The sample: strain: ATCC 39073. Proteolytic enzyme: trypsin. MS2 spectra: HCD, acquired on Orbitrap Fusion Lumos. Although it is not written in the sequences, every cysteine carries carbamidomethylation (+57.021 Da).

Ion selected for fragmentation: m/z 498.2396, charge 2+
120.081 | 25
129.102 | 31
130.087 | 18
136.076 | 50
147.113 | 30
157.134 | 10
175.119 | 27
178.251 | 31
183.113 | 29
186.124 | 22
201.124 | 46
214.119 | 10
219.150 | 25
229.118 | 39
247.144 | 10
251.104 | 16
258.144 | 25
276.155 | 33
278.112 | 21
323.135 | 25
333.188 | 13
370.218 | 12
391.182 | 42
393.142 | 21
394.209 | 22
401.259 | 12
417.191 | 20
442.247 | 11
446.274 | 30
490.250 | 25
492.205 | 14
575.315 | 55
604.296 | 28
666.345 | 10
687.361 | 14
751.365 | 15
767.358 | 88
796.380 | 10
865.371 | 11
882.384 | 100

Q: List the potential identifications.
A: IDYNVDEK
Reliability: firm

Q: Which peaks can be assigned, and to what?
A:
- 147.113: y1
- 276.155: y2
- 391.182: y3
- 490.250: y4
- 604.296: y5
- 767.358: y6
- 882.384: y7
- 229.118: b2
- 129.102: y1-18
- 130.087: y1-17
- 258.144: y2-18
- 201.124: a2
- 186.124: NV-28 internal
- 214.119: NV internal
- 278.112: YN internal
- 393.142: DYN internal
- 492.205: DYNV internal
- 136.076: imm Y